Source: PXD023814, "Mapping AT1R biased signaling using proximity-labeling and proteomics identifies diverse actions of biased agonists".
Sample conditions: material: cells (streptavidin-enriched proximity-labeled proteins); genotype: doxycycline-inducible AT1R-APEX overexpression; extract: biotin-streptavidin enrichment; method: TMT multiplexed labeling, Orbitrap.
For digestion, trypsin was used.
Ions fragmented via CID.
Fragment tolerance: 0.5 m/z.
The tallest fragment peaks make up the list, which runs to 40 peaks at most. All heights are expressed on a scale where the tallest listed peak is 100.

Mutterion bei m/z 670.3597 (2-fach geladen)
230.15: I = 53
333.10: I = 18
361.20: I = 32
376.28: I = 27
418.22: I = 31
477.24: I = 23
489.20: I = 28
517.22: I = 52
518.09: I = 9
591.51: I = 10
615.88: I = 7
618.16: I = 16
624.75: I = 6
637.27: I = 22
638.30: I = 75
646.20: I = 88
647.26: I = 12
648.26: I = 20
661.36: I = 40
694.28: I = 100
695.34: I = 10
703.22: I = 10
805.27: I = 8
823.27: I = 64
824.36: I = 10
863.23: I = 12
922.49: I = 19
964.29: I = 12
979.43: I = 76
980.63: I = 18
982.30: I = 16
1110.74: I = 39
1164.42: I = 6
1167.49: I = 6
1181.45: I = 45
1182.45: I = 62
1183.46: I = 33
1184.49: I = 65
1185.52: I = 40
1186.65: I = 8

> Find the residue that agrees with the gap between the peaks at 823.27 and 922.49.
The gap equals 99.22 and corresponds to valine (V), which has a residue mass of 99.07.

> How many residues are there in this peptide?
8 residues.

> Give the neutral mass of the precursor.
1338.705 Da, found by subtracting 1.00728 from the m/z and multiplying the difference by 2.

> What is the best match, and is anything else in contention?
#1 [TMT6plex]-MGVEGC[Carbamidomethyl]TK[TMT6plex] - 0.99

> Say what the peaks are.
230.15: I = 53 [none]
333.10: I = 18 [a1]
361.20: I = 32 [b1]
376.28: I = 27 [y1]
418.22: I = 31 [b2]
477.24: I = 23 [y2]
489.20: I = 28 [a3]
517.22: I = 52 [b3]
518.09: I = 9 [b3 M+1]
591.51: I = 10 [none]
615.88: I = 7 [none]
618.16: I = 16 [none]
624.75: I = 6 [none]
637.27: I = 22 [y3]
638.30: I = 75 [none]
646.20: I = 88 [b4]
647.26: I = 12 [b4 M+1]
648.26: I = 20 [none]
661.36: I = 40 [p-H2O²⁺]
694.28: I = 100 [y4]
695.34: I = 10 [y4 M+1]
703.22: I = 10 [b5]
805.27: I = 8 [y5-H2O]
823.27: I = 64 [y5]
824.36: I = 10 [y5 M+1]
863.23: I = 12 [b6]
922.49: I = 19 [y6]
964.29: I = 12 [b7]
979.43: I = 76 [y7]
980.63: I = 18 [y7 M+1]
982.30: I = 16 [none]
1110.74: I = 39 [none]
1164.42: I = 6 [none]
1167.49: I = 6 [none]
1181.45: I = 45 [none]
1182.45: I = 62 [none]
1183.46: I = 33 [none]
1184.49: I = 65 [none]
1185.52: I = 40 [none]
1186.65: I = 8 [none]

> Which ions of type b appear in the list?
b1, b2, b3, b4, b5, b6 and b7.

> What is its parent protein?
CD81 antigen (CD81, P60033), residues 1 to 8.

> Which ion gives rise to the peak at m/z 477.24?
m/z 477.24 is identified as y2, representing the last 2 residues (TK), charge 1+.

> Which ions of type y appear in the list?
y1, y2, y3, y4, y5, y6 and y7.